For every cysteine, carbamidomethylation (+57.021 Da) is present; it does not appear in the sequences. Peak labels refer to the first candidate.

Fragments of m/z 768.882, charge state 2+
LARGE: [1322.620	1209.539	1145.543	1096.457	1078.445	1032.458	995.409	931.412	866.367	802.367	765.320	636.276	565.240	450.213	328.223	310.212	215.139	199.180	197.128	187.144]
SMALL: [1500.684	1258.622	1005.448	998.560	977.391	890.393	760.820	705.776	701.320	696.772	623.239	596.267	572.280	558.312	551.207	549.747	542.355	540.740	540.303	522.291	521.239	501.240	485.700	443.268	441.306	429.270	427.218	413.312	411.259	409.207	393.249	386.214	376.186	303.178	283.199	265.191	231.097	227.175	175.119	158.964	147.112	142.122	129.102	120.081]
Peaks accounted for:
175.119  y1
187.144  a2
197.128  b2-H2O
199.180  int LI-CO
215.139  b2
227.175  int LI
231.097  int TE
303.178  y2
310.212  b3-H2O
328.223  b3
386.214  y3-CH4SO
413.312  a4
429.270  int TLIT
441.306  b4
450.213  y3
501.240  y4-CH4SO
542.355  b5
565.240  y4
572.280  y5-CH4SO
596.267  y10-H2O++
636.276  y5
701.320  y6-CH4SO
765.320  y6
802.367  y7-CH4SO
866.367  y7
931.412  y8-CH4SO
977.391  y8-H2O
995.409  y8
1032.458  y9-CH4SO
1078.445  y9-H2O
1096.457  y9
1145.543  y10-CH4SO
1209.539  y10
1258.622  y11-CH4SO
1322.620  y11
Candidate peptides:
#1 ITLITETEADM[Oxidation]QR	99%
Formula: C63H109N17O25S
Explained intensity: 86%
Cleavages seen: 11 of 12
From protein: histidine kinase (NVIE_001570, A0A060HME2)
Measured neutral mass: 1535.749 Da

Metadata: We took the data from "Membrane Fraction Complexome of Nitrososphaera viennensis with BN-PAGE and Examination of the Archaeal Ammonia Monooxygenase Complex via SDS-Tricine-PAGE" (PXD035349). Source species: Nitrososphaera viennensis EN76. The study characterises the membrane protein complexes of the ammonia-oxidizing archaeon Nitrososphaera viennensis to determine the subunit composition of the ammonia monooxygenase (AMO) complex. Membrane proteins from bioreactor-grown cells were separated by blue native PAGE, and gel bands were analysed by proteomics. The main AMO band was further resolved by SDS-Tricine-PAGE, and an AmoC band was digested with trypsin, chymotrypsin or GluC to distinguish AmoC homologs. Experimental condition: strain: EN76; material: membrane fraction; medium: freshwater medium with ammonium chloride and pyruvate; setting: continuous bioreactor culture; extract: n-dodecyl-beta-D-maltoside solubilised membrane proteins, gel bands. The proteins had been digested by trypsin. Source instrument: Q Exactive HF. Multiply charged fragments may be listed at their singly charged m/z, since the data were charge-deconvoluted.